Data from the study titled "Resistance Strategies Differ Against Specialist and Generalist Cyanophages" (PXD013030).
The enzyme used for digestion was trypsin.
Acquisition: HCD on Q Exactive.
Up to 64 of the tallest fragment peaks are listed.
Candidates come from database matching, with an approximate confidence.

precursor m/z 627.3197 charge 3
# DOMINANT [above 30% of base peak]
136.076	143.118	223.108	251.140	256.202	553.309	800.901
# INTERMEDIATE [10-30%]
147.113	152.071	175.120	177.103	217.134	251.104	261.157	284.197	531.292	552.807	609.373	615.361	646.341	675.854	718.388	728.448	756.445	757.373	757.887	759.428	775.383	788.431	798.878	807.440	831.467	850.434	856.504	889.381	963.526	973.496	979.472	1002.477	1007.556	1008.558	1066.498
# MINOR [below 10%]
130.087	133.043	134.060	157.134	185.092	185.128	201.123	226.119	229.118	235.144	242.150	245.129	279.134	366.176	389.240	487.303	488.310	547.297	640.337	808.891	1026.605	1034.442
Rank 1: (+57.02)-LIPAGTGFSGFEEELQK
Estimated confidence: doubtful
Other candidates: none close
Fragment annotation: y1 147.11, y5 646.34, y6 775.38, y8 979.47, y9 1066.50, y15++ 798.88, b2 284.20, y1-NH3 130.09, y6-H2O 757.37, a1 143.12, a2 256.20, internal-PAG 226.12